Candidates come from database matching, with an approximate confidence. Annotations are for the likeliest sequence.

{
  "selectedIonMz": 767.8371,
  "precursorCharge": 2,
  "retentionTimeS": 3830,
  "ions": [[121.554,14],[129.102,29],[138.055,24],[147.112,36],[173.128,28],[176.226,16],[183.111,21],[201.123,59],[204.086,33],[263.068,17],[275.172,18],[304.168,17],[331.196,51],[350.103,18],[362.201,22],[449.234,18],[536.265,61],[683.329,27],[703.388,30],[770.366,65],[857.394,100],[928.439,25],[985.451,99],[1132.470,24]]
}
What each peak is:
mz,ion
147.112,y_1 +K
275.172,y_2 +Q
362.201,y_3 +S
449.234,y_4 +S
536.265,y_5 +S
683.329,y_6 +F
770.366,y_7 +S
857.394,y_8 +S
928.439,y_9 +A
985.451,y_10 +G
201.123,b_2 +LS
129.102,y_1-H2O
183.111,b_2-H2O
173.128,a_2
263.068,int(DM(ox))
350.103,int(SDM(ox))
Best match: LSSDM(ox)GASSFSSSQK, probability 0.99
Chemical formula: C61H99N17O27S; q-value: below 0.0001; From protein: H/ACA ribonucleoprotein complex subunit (TRIADDRAFT_55741, B3RVQ8)

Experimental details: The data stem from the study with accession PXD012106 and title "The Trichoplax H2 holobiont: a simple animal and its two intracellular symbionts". Species sampled: Trichoplax sp. H2. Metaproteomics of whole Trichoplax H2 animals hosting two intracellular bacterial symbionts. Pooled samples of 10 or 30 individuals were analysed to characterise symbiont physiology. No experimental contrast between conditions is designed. The digest was prepared with trypsin. Fragment spectra were generated by HCD and measured on Q Exactive.